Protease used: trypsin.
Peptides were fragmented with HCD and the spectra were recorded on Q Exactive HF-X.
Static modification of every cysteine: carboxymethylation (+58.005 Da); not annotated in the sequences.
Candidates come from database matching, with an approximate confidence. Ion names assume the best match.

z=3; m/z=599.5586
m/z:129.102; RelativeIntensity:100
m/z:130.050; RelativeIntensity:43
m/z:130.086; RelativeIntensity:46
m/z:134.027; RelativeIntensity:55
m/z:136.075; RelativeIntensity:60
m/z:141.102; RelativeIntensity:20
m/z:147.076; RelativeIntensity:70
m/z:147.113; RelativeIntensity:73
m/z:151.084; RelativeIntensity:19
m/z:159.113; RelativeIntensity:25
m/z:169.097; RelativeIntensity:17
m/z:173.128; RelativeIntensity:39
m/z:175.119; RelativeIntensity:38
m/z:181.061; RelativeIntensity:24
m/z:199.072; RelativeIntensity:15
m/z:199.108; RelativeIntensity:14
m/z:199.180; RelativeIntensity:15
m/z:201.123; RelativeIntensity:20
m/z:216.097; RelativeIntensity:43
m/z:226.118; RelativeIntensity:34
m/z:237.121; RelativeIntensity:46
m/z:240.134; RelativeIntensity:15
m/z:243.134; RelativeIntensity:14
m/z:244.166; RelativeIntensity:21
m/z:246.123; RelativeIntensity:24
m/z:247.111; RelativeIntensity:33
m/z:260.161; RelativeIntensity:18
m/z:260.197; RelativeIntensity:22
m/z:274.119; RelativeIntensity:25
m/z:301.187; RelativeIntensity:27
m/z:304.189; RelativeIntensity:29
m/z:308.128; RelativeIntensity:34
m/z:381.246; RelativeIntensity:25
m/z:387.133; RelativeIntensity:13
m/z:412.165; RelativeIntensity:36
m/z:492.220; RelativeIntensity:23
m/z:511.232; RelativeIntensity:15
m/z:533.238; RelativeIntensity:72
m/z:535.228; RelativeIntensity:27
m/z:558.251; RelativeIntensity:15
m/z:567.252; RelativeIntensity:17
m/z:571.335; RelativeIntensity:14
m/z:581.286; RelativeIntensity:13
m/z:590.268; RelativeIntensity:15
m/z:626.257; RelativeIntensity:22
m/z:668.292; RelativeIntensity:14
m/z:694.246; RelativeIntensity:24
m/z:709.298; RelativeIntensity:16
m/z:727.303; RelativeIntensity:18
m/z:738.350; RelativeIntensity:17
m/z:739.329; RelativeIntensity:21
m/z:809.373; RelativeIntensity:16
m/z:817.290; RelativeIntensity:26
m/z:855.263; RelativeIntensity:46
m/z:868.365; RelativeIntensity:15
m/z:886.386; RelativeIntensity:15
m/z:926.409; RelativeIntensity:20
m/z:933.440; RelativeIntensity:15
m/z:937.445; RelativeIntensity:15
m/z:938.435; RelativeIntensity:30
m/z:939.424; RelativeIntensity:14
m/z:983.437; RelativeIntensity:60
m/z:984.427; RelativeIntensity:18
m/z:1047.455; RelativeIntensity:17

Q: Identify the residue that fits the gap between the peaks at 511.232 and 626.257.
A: They sit 115.025 apart, and that matches aspartate (D) (residue mass 115.027).

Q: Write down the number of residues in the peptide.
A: Residue count: 14.

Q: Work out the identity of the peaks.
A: 147.113: y1, 308.128: y2, 533.238: y4, 694.246: y5, 855.263: y6, 412.165: b3, 511.232: b4, 626.257: b5, 727.303: b6, 129.102: y1-H2O, 130.086: y1-NH3, 709.298: b6-H2O, 134.027: a1, 247.111: a2, 387.133: internal CPQ

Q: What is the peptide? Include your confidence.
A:
* CIHVDTSQCCPQCK - 0.99

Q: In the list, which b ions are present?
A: b3, b4, b5 and b6.

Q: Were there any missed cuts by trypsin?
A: Zero.

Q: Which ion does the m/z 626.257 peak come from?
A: Assignment for m/z 626.257: b5, i.e. the first 5 residues (CIHVD), charge 1+.